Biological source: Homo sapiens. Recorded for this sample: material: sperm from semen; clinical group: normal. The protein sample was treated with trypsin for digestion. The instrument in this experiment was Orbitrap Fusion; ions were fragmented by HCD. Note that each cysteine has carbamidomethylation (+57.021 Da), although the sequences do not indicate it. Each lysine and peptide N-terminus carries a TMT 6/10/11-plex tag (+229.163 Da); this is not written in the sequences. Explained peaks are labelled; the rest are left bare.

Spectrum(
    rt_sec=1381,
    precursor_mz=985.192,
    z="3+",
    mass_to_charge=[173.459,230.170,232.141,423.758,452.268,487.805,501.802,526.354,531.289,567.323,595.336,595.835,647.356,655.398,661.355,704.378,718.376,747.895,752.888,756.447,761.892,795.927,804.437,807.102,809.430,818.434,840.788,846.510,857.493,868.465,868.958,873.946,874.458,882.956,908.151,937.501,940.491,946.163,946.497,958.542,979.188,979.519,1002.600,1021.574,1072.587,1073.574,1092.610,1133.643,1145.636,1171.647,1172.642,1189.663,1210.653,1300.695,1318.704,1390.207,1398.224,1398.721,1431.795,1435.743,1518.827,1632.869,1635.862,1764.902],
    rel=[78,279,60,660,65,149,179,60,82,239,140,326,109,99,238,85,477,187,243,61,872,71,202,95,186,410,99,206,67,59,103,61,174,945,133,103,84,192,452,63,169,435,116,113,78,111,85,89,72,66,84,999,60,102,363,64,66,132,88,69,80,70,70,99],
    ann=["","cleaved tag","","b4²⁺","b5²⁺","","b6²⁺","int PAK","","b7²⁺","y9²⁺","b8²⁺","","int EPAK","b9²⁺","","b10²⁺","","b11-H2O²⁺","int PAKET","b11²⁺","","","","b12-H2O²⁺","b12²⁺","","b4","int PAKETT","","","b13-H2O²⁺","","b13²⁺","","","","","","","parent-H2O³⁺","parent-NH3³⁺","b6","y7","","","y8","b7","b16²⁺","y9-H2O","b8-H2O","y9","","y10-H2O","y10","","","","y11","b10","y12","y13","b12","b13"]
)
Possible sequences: {"SGKDGVMGMNSIEPAKETTTNV": "very strong"}
Modified residues: only the fixed ones
Chemical formula: C116[13C]12H216N29[15N]3O42S2
Calculated mass: 2952.5505 Da
Matched intensity: 74%
Bonds covered: 13 of 21
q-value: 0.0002
Protein match: Solute carrier family 2, facilitated glucose transporter member 14 (SLC2A14, Q8TDB8)
Protein's organism: Homo sapiens
Residues whose order the peaks leave open: S1-D4, E17-V22